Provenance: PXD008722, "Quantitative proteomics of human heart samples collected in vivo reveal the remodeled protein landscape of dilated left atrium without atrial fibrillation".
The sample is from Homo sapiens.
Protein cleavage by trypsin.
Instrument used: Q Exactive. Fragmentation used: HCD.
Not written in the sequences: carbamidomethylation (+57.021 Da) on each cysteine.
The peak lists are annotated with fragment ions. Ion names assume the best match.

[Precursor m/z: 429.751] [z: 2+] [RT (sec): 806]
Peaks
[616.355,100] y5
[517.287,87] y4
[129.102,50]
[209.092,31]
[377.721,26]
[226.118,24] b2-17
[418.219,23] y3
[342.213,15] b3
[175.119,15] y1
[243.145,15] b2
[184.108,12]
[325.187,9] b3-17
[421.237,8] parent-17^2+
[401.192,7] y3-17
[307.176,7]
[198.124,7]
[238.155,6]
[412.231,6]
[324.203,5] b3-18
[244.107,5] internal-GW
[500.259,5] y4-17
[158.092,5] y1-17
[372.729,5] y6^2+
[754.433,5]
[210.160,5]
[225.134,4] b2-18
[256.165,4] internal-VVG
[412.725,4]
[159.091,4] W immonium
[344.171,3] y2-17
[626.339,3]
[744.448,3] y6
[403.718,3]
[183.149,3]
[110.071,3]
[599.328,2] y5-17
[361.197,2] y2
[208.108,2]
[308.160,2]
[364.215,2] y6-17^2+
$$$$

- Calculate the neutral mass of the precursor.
  That works out to 857.487 Da: (m/z − 1.00728) × 2.

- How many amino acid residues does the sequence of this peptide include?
  It contains 7 residues.

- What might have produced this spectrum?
  NKVVGWR
ID confidence: almost certain
Alternative assignments: none

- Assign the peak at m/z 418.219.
  You are looking at y3 at m/z 418.219, which corresponds to the last 3 residues (GWR), charge 1+.